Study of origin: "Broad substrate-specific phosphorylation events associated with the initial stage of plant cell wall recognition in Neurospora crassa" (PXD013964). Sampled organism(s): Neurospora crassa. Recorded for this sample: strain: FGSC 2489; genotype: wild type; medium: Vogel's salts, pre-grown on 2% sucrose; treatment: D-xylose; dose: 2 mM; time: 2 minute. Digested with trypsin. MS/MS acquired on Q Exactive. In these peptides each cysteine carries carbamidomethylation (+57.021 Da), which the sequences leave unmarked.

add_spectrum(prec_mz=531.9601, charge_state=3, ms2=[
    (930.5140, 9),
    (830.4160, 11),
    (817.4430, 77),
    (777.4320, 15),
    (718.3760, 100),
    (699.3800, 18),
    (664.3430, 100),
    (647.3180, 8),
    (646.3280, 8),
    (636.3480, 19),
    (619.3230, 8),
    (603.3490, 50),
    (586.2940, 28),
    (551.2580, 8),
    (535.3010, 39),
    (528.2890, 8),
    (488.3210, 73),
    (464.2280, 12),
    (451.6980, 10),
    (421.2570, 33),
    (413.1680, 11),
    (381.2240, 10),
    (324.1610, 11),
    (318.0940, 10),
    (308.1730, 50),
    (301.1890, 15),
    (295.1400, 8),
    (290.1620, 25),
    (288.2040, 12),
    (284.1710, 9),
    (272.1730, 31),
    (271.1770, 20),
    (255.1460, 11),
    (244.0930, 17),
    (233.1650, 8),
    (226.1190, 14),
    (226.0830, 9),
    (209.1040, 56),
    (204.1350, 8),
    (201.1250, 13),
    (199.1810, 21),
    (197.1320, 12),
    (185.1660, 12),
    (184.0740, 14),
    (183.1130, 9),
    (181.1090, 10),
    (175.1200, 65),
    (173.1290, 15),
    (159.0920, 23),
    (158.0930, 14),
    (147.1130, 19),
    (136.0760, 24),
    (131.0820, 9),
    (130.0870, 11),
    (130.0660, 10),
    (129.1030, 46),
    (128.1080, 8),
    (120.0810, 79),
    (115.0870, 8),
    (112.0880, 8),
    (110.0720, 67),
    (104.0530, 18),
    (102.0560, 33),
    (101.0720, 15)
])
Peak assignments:
  175.1200 y_1
  288.2040 y_2
  488.3210 y_4
  603.3490 y_5
  718.3760 y_6
  817.4430 y_7
  209.1040 b_2
  308.1730 b_3
  421.2570 b_4
  535.3010 b_5
  664.3430 b_6
  777.4320 b_7
  158.0930 y_1-NH3
  271.1770 y_2-NH3
  290.1620 b_3-H2O
  646.3280 b_6-H2O
  647.3180 b_6-NH3
  324.1610 b_6-NH3^2+
  181.1090 a_2
  636.3480 a_6
  173.1290 internal SL-CO
  183.1130 internal SL-H2O
  201.1250 internal SL
  226.0830 internal NE-H2O
  244.0930 internal NE
  318.0940 internal DDS
  102.0560 E immonium
  110.0720 H immonium
  112.0880 R-NH3 immonium
Possible peptides:
  HAVINELVDDSLLR [confident]
Modified residues: none
Elemental formula: C69H116N20O23
Theoretical neutral mass: 1592.8522 Da
Error: +3.9 ppm
Backbone bonds with an ion: 11 of 13
Protein: uS12 prolyl 3,4-dihydroxylase (NCU00520, Q7SCL7)
Residues the ladder does not order: H1-A2, S11-L12